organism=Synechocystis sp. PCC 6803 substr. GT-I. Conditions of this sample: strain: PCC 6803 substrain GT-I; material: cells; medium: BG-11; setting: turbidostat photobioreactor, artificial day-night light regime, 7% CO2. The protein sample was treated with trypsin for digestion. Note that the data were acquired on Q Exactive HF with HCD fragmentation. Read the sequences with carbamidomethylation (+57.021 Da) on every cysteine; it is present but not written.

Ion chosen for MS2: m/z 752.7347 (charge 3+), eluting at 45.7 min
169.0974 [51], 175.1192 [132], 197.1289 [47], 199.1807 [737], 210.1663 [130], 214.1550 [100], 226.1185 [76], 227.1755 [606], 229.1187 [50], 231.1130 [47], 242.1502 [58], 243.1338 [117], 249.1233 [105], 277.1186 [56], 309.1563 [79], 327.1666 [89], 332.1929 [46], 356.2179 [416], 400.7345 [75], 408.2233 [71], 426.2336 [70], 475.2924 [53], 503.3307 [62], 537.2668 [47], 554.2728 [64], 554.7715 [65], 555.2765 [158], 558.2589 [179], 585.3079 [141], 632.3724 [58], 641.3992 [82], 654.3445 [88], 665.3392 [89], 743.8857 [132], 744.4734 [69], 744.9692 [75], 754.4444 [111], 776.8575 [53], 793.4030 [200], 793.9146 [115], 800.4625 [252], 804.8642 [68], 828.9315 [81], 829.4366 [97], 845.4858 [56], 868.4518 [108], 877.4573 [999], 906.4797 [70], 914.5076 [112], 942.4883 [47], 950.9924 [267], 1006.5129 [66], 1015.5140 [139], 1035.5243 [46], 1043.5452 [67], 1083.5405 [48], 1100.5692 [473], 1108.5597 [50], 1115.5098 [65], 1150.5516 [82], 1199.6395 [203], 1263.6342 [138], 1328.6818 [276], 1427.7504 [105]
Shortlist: {"LLEFPAGTVEVGENPAETVKR": 0.99}
Chemical formula: C100H162N26O33
Intensity explained: 69%
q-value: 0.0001
Protein: Sll1054 protein (sll1054, P72646)
Residues: 79-99
Taxon: Synechocystis sp.
Measured neutral mass: 2255.182 Da
Fragment assignments: y17 2+ 877.4573, a2 199.1807, b2 227.1755, y10 1100.5692, b3 356.2179, y12 1328.6818, y18 2+ 950.9924, y7 800.4625, y11 1199.6395, PAGTVE internal 555.2765, y19 2+ 1015.5140, y1 175.1192, LE internal 243.1338, y8 914.5076, y17-H2O 2+ 868.4518, EF-CO internal 249.1233, y13 1427.7504, y16 2+ isotope 829.4366, PAGT internal 327.1666, y16 2+ 828.9315, PAG internal 226.1185, y7 2+ 400.7345, PAGTV internal 426.2336, y9 1043.5452, y19-H2O 2+ 1006.5129, y4 503.3307, y5 632.3724, EF internal 277.1186, PA internal 169.0974, VE internal 229.1187, y10-NH3 1083.5405
Apparently also in the isolation window: QILDEIQSGQFAR (2+), giving b2 242.1502, y6 665.3392, y8 906.4797, y9 1035.5243, y10 1150.5516, y11 1263.6342